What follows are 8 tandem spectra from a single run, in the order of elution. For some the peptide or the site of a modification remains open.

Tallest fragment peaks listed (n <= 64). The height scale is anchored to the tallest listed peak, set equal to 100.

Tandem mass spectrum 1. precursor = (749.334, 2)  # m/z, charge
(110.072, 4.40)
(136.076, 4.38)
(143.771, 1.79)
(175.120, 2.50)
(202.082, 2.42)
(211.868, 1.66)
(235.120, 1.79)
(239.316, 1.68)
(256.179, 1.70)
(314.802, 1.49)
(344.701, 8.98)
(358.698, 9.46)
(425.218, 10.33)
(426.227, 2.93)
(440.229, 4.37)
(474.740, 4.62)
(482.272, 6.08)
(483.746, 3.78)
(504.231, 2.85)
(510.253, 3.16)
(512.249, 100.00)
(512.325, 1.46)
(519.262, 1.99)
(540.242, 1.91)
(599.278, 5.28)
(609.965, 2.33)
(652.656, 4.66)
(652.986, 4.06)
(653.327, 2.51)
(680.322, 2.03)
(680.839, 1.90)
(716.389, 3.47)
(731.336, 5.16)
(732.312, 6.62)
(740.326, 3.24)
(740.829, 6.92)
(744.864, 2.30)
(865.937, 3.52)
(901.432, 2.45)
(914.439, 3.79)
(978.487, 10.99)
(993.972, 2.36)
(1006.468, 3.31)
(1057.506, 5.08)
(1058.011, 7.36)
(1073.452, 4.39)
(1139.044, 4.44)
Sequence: NSGTDPRETDSYR
Confidence: 90%
Cleavages seen: 5 of 12; Protein match: Gcn5-related N-acetyltransferase (GNAT) domain protein (DEACI_0620, A0A8S0XW00); Organism: Acididesulfobacillus acetoxydans
Explained peaks: {"imm. Y": 136.076, "y(1)": 175.120, "b(2)": 202.082, "y(3)": 425.218, "y(8)(2+)": 512.249, "y(4)": 540.242, "int(PRETD)": 599.278, "precursor-18(2+)": 740.326, "precursor-17(2+)": 740.829, "y(8)-17": 1006.468, "b(10)": 1073.452}

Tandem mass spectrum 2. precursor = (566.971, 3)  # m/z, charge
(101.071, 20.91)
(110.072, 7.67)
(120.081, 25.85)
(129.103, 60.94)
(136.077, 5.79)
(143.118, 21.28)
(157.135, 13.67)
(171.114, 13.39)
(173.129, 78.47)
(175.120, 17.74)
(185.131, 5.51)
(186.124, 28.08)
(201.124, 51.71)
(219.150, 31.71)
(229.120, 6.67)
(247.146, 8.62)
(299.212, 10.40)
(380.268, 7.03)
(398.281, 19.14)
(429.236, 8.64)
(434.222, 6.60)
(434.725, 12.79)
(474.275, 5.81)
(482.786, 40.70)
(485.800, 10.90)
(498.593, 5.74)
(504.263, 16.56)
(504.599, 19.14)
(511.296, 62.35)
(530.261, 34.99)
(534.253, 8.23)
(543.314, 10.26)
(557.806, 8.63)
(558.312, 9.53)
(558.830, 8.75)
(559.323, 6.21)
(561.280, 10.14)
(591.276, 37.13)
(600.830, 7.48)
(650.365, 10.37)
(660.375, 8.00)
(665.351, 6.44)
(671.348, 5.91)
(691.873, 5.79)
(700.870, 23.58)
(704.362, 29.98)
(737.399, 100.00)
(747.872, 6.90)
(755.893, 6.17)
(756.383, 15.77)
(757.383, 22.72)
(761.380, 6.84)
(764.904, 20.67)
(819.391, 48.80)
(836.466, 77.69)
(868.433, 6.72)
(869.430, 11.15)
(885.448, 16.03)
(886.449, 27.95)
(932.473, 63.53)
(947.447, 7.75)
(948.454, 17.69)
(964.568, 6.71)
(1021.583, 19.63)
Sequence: AVQAEDDIQELRRR
Confidence: 90%
Cleavages seen: 7 of 13; Protein match: CRISPR-associated protein Cmr1 (DEACI_0434, A0A8S0Y046); Organism: Acididesulfobacillus acetoxydans
Explained peaks: {"imm. Q": 101.071, "a(2)": 143.118, "b(2)": 171.114, "y(1)": 175.120, "y(7)(2+)": 485.800, "y(8)(2+)": 543.314, "y(9)(2+)": 600.830, "y(10)(2+)": 665.351, "y(11)(2+)": 700.870, "y(12)-18(2+)": 755.893, "y(12)-17(2+)": 756.383, "y(12)(2+)": 764.904}
Looks chimeric with: TVIDIGGQDSK, 2+, precursor 566.80. Ions: b(2) 201.124, b(4) 429.236, y(5) 534.253, y(6) 591.276, y(7) 704.362, y(8) 819.391, y(9) 932.473

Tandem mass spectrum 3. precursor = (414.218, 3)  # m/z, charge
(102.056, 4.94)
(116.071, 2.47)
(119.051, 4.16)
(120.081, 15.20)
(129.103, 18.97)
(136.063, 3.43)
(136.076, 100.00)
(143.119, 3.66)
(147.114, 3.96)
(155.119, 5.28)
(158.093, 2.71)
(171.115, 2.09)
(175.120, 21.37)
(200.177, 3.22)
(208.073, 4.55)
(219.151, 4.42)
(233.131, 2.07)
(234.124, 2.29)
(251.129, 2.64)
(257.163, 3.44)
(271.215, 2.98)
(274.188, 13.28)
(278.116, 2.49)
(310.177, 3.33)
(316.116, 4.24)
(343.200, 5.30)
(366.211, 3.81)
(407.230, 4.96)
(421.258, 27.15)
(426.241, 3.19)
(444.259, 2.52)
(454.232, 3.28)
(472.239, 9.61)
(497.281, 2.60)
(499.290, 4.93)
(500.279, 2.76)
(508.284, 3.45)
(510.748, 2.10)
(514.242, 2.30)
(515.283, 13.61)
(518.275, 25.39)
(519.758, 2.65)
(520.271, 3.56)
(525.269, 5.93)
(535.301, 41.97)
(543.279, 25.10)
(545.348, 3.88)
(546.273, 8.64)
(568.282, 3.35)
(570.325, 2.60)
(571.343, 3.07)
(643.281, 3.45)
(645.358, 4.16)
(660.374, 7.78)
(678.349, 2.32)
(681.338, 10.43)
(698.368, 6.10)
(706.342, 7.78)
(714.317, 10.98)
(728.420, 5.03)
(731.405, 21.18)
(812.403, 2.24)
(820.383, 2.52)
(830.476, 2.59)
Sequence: KVDEAYNFVR
Confidence: 99%
Cleavages seen: 7 of 9; Protein match: Small ribosomal subunit protein uS2 (rpsB, A0A8S0Y3Y4); Organism: Acididesulfobacillus acetoxydans
Explained peaks: {"imm. E": 102.056, "imm. F": 120.081, "imm. Y": 136.076, "y(1)-17": 158.093, "y(1)": 175.120, "a(2)": 200.177, "y(2)-17": 257.163, "y(2)": 274.188, "int(YN)": 278.116, "int(DEA)": 316.116, "b(3)": 343.200, "y(3)": 421.258, "b(4)-18": 454.232, "b(4)": 472.239, "a(5)": 515.283, "y(4)-17": 518.275, "b(5)-18": 525.269, "y(4)": 535.301, "b(5)": 543.279, "a(6)": 678.349, "y(5)-17": 681.338, "y(5)": 698.368, "b(6)": 706.342, "b(7)": 820.383}

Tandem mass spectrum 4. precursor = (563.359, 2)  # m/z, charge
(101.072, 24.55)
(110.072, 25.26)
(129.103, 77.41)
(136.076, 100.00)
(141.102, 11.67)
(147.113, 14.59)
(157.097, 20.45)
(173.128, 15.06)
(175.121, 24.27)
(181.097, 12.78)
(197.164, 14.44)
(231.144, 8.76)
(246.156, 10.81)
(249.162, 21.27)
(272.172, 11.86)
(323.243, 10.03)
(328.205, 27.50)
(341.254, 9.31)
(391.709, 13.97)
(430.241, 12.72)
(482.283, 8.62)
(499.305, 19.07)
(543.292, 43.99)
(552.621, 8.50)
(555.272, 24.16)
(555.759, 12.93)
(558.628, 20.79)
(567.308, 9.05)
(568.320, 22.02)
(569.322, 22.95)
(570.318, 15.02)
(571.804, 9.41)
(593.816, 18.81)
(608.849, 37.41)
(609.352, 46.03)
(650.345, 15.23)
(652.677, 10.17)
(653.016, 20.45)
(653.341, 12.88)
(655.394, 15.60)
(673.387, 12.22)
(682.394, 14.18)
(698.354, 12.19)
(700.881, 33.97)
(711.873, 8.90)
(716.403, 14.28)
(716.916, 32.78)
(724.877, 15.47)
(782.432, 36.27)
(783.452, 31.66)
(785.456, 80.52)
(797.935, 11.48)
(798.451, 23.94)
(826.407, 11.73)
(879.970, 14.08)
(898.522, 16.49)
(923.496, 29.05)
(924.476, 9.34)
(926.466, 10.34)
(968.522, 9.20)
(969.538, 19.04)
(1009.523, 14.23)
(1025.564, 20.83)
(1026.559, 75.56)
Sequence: KVIPLSEAIR
Confidence: 90%
Cleavages seen: 4 of 9; Protein match: 3-oxoadipate CoA-transferase subunit A (DEACI_1434, A0A8S0XBD6); Organism: Acididesulfobacillus acetoxydans
Explained peaks: {"y(1)": 175.121, "b(3)-18": 323.243, "b(3)": 341.254, "y(9)(2+)": 499.305, "y(7)": 785.456, "y(8)": 898.522}

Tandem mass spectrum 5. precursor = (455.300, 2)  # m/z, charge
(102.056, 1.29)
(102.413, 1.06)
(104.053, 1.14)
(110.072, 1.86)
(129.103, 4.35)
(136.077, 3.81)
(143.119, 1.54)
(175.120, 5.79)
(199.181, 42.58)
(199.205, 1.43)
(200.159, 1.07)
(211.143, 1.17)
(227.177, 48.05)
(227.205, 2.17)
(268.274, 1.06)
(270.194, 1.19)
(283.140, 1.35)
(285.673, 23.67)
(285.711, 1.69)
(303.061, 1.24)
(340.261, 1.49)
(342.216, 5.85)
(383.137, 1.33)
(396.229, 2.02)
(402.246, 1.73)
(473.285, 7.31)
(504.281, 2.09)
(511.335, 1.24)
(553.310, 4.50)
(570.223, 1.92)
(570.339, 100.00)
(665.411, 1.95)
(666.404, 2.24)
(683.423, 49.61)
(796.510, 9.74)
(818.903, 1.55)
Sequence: ILLPANLR
Confidence: 99%
Cleavages seen: 6 of 7; Protein match: Transcriptional regulator MraZ (mraZ, A0A8S0Y078); Organism: Acididesulfobacillus acetoxydans
Explained peaks: {"y(1)": 175.120, "a(2)": 199.181, "b(2)": 227.177, "y(2)-18": 270.194, "int(PAN)": 283.140, "y(5)(2+)": 285.673, "b(3)": 340.261, "y(6)(2+)": 342.216, "int(LPAN)": 396.229, "y(3)": 402.246, "y(4)": 473.285, "y(5)-17": 553.310, "y(5)": 570.339, "y(6)-17": 666.404, "y(6)": 683.423, "y(7)": 796.510}

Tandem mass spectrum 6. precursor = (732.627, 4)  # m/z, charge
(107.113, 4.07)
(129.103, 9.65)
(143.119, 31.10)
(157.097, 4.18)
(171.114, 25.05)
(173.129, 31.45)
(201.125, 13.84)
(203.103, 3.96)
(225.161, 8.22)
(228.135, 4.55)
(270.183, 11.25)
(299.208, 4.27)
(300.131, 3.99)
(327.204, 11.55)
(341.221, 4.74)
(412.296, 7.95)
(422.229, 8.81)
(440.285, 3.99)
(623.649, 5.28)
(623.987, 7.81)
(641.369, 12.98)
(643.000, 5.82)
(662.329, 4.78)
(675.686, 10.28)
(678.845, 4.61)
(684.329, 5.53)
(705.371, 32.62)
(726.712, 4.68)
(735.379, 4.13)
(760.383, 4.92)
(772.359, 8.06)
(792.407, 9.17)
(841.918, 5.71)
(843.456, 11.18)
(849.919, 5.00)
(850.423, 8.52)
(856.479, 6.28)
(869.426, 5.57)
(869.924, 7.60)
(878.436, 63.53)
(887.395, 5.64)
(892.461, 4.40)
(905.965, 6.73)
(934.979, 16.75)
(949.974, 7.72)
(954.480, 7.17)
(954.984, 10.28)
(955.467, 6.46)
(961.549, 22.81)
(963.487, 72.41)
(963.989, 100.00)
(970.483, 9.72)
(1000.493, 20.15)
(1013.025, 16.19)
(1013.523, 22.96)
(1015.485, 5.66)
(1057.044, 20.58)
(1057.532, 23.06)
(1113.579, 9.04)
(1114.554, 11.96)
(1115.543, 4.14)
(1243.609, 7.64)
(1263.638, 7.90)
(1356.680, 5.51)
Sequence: TVTTGGGGAILTDDENLADRAQHLTTTAK
Confidence: 60%
Next best: something else (confidence 40%)
Explained peaks: {"y(1)-18": 129.103, "a(2)": 173.129, "b(2)": 201.125, "b(9)-18": 684.329, "y(16)(2+)": 892.461, "y(17)(2+)": 949.974, "b(20)-18(2+)": 970.483, "y(18)(2+)": 1000.493, "y(19)(2+)": 1057.044, "y(20)(2+)": 1113.579}
Looks chimeric with: GLVGLGDNLLEVKDHGEQSSK, 3+, precursor 732.38. Ions: b(2) 171.114, b(3) 270.183, b(4) 327.204, y(8) 887.395, y(9) 1015.485, y(10) 1114.554, y(11) 1243.609, y(12) 1356.680

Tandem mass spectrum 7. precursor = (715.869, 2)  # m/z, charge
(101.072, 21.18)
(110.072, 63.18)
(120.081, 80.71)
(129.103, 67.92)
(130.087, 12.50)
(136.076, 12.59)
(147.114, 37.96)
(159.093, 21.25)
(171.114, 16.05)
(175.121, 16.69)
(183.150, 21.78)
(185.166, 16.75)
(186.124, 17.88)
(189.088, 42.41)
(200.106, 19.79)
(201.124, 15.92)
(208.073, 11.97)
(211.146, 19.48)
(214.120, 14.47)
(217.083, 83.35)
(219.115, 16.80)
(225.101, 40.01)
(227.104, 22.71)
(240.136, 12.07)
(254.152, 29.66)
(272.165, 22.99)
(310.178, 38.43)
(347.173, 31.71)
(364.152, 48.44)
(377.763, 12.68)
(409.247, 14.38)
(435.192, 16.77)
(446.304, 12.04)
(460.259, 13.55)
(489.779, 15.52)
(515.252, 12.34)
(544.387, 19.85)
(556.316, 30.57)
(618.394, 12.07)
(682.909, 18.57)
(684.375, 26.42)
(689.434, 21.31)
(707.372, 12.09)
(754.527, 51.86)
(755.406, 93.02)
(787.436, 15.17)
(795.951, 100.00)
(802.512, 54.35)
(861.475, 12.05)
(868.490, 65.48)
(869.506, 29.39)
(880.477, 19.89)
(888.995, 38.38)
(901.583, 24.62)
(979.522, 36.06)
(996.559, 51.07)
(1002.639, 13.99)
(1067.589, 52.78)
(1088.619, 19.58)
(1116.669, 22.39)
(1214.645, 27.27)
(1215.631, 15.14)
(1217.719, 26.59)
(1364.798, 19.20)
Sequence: SEFAQLAQFVYK
Confidence: 90%
Cleavages seen: 10 of 11; Protein match: Cobalamin (Vitamin B12)-binding domain protein (DEACI_1616, A0A8S0Y0S6); Organism: Acididesulfobacillus acetoxydans
Explained peaks: {"imm. Q": 101.072, "imm. F": 120.081, "y(1)-18": 129.103, "y(1)-17": 130.087, "imm. Y": 136.076, "y(1)": 147.114, "a(2)": 189.088, "int(AQ)": 200.106, "b(2)": 217.083, "int(FA)": 219.115, "y(2)": 310.178, "int(FAQ)": 347.173, "b(3)": 364.152, "y(3)": 409.247, "b(4)": 435.192, "int(FAQL)": 460.259, "y(4)": 556.316, "y(5)": 684.375, "y(6)": 755.406, "y(7)": 868.490, "y(8)-17": 979.522, "y(8)": 996.559, "y(9)": 1067.589}
Looks chimeric with: LGTVWPEFTNTVLATKLTR, 3+, precursor 716.40. Ions: b(2) 171.114, y(1) 175.121, y(5) 618.394, y(6) 689.434, y(8) 901.583, y(9) 1002.639, y(12) 1364.798

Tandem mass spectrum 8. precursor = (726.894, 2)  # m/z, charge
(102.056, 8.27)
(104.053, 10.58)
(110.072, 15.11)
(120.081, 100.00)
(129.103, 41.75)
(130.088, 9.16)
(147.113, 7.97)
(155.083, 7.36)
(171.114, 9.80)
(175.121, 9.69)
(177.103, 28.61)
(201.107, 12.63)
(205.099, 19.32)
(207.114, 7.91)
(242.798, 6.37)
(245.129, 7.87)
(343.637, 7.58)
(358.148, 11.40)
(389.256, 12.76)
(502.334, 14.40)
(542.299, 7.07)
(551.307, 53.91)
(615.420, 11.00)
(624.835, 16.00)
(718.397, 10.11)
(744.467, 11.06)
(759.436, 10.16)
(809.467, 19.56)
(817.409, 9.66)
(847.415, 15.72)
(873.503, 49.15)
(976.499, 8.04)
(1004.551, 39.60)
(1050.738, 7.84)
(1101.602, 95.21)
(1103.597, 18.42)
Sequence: GFFPMEELLTLR
Confidence: 90%
Cleavages seen: 9 of 11; Protein match: 1-deoxy-D-xylulose-5-phosphate synthase (DEACI_0479, A0A8S0WIC9); Organism: Acididesulfobacillus acetoxydans
Explained peaks: {"imm. E": 102.056, "imm. M": 104.053, "imm. F": 120.081, "y(1)": 175.121, "a(2)": 177.103, "b(2)": 205.099, "int(FP)": 245.129, "int(PME)": 358.148, "y(3)": 389.256, "y(4)": 502.334, "y(9)-18(2+)": 542.299, "y(9)(2+)": 551.307, "y(5)": 615.420, "y(10)(2+)": 624.835, "y(6)": 744.467, "y(7)": 873.503, "y(8)": 1004.551, "y(9)": 1101.602}

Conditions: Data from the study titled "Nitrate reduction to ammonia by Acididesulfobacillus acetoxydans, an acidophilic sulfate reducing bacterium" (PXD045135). The biological source of the sample is Acididesulfobacillus acetoxydans. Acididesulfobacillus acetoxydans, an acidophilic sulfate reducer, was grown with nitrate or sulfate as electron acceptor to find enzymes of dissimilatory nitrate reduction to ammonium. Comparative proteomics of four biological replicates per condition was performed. Recorded for this sample: strain: DSM 29876; material: cells; medium: anoxic basal medium with glycerol and yeast extract; time: mid-exponential phase; treatment: sulfate as electron acceptor (20 mM sulfate). enzyme=trypsin. Acquisition: HCD on Orbitrap Exploris 480.